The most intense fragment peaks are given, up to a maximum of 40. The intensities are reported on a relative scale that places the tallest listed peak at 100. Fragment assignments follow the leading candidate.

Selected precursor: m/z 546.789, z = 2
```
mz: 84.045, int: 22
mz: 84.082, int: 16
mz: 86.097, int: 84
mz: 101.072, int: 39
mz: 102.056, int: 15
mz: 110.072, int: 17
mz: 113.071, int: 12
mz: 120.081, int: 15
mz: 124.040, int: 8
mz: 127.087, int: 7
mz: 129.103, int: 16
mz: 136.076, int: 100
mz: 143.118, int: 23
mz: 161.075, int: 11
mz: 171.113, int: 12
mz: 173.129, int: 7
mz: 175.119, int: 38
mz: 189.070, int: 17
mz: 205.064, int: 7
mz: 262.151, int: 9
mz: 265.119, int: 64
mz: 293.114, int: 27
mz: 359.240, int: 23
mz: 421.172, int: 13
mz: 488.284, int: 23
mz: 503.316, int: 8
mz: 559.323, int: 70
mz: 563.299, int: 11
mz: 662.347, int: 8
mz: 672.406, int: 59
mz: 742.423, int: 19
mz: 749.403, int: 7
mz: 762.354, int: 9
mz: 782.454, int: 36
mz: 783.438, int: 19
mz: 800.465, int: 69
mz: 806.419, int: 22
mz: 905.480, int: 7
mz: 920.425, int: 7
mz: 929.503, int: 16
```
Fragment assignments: immonium Y = 136.076, immonium L/I = 86.097, y5 = 559.323, y7 = 800.465, a2 = 265.119, y6 = 672.406, immonium Q = 101.072, y1 = 175.119, y7-H2O = 782.454, b2 = 293.114, y4 = 488.284, y3 = 359.240, immonium E-H2O = 84.045, y7-NH3 = 783.438, y8 = 929.503, immonium E = 102.056, b3 = 421.172
Sequences that fit:
1. YEQLAEAIR	99%
Intensity explained: 72% | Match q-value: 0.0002

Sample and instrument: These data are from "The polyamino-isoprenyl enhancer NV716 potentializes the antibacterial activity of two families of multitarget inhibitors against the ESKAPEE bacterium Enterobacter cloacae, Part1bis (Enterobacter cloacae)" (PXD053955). Sample: Enterobacter cloacae. Conditions of this sample: strain: ATCC 23355; material: cell lysate; extract: streptavidin enrichment of click-labelled proteins. Proteins were cut into peptides with trypsin. Mass spectrometer used: Q Exactive Plus. Fragment m/z values are singly charged equivalents where a charge could be assigned, and as recorded otherwise.